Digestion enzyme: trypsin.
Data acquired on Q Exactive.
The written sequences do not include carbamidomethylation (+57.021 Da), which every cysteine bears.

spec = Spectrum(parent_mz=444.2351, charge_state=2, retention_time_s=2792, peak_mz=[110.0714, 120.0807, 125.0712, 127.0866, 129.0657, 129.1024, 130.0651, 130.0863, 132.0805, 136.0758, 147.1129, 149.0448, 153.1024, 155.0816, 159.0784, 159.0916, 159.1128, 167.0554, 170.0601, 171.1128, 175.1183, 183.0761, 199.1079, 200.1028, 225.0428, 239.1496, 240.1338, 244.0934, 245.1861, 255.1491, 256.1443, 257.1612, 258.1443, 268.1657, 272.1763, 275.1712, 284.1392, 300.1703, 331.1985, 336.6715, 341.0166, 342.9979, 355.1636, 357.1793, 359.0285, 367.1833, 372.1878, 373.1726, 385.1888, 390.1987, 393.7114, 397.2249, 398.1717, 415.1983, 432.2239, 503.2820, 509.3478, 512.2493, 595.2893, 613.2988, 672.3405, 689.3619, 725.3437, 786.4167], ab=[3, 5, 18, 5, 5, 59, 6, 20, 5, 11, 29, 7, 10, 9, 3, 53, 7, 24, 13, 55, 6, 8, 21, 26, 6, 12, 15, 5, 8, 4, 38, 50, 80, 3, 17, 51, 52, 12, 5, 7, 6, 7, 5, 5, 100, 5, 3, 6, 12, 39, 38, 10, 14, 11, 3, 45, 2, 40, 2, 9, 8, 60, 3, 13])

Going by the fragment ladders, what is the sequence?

The precursor at m/z 444.2351, charge 2+, has a neutral mass of 886.456 Da.

Beginning at water plus a proton (19.018), read the y ions from the C-terminus:
y1 147.1129: +128.0951 = K
y2 275.1712: +128.0583 = Q
y3 390.1987: +115.0275 = D
y4 503.2820: +113.0833 = L/I
y5 689.3619: +186.0799 = W
y6 786.4167: +97.0548 = P
Beyond the last y ion, up to the whole peptide (MH+): 101.05 = T

With a proton (1.007) as the starting point, the b ladder from the N-terminus reads:
b2 199.1079: +198.1006 = possibly P + T
b3 385.1888: +186.0809 = W
b5 613.2988: +228.1100 = possibly D + L/I, or E + V, or M + P
Last b -> MH+ - H2O (whole peptide): 256.15 = possibly K + Q

The assignment is TPWLDQK, and calculation gives its mass as 886.455 Da. Note that the steps do not separate L from I.

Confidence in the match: near certain, 99%
Identified fragments: {"y1 +K": 147.1129, "y2 +Q": 275.1712, "y3 +D": 390.1987, "y4 +L": 503.2820, "y5 +W": 689.3619, "y6 +P": 786.4167, "y6++": 393.7114, "b2 +TP": 199.1079, "b3 +W": 385.1888, "b5 +LD": 613.2988, "y1-H2O": 129.1024, "y1-NH3": 130.0863, "y2-H2O": 257.1612, "y2-NH3": 258.1443, "y3-H2O": 372.1878, "y3-NH3": 373.1726, "y5-NH3": 672.3405, "y5-NH3++": 336.6715, "b5-H2O": 595.2893, "a2": 171.1128, "internal-DQ": 244.0934, "internal-PW-CO": 256.1443, "internal-WL-CO": 272.1763, "internal-PW": 284.1392, "internal-WL": 300.1703, "internal-LDQ": 357.1793, "internal-PWL": 397.2249, "internal-WLD": 415.1983, "internal-PWLD": 512.2493, "imm W": 159.0916}